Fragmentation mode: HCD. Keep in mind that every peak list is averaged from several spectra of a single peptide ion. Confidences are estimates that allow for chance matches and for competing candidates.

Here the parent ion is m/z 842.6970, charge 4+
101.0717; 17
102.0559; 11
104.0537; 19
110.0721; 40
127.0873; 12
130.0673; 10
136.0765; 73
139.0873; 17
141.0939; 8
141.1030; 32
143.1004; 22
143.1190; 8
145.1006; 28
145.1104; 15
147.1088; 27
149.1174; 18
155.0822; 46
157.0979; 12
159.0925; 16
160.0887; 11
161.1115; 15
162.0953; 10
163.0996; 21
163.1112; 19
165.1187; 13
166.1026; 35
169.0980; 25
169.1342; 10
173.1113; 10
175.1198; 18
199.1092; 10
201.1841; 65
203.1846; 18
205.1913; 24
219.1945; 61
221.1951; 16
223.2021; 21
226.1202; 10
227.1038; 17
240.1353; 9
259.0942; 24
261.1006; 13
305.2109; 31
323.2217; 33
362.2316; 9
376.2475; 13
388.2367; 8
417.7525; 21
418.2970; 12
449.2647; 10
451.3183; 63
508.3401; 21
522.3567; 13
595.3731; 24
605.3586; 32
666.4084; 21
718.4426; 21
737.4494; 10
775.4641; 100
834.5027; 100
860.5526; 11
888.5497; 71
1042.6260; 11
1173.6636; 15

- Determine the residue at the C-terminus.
  K, that is, lysine.

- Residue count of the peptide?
  Its length is 29 residues.

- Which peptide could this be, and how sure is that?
  [iTRAQ8plex]-GSVGIGIPGMPETEDGTLYAANVPAASGK[iTRAQ8plex]
Est. probability: 0.99

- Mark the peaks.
  E immonium: 102.06
M immonium: 104.05
Y immonium: 136.08
int PAA: 240.14
whole tag: 305.21
b1: 362.23
y6++: 417.75
b2: 449.26
y1: 451.32
y2: 508.34
y3: 595.37
b4: 605.36
y4: 666.41
b5: 718.44
y5: 737.45
b6: 775.46
y6: 834.50
a7: 860.55
b7: 888.55
b9: 1042.63
b10: 1173.66

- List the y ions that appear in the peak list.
  y1, y2, y3, y4, y5 and y6.